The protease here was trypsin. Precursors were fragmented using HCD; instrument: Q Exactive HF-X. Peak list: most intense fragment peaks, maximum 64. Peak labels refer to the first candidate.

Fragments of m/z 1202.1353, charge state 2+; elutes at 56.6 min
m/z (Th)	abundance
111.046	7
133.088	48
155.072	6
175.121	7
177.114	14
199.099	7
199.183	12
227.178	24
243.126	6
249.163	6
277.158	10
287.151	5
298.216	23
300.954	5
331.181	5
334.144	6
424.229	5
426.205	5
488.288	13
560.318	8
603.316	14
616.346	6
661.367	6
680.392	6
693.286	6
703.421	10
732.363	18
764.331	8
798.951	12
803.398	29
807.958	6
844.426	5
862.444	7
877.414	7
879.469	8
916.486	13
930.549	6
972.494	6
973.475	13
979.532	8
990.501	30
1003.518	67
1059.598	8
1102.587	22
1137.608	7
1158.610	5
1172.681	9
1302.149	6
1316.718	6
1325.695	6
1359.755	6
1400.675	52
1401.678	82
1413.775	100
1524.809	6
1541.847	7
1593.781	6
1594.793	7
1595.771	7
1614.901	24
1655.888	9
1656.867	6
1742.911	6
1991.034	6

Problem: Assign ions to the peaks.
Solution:
y4: 488.29
y5 +D: 603.32
y6 +E: 732.36
y7 +A: 803.40
y8 +L: 916.49
y9 +S: 1003.52
y10 +V: 1102.59
y12 +LT: 1316.72
y13 +P: 1413.78
y14 +Q: 1541.85
y15 +N: 1655.89
y16 +S: 1742.91
b2 +IL: 227.18
b3 +A: 298.22
b5 +FD: 560.32
b6 +T: 661.37
b8 +SN: 862.44
b9 +Q: 990.50
y14-NH3: 1524.81
b8-H2O: 844.43
b9-H2O: 972.49
b9-NH3: 973.48
a2: 199.18
int AFD: 334.14

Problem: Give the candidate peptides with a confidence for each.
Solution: ILAFDTSNQPLTVSLAEDNQVK
Chance of being right: 0.99

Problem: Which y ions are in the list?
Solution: y4, y5, y6, y7, y8, y9, y10, y12, y13, y14, y15 and y16.

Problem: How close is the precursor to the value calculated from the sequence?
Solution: By calculation the m/z is 1202.1237, which means an error of +9.6 ppm.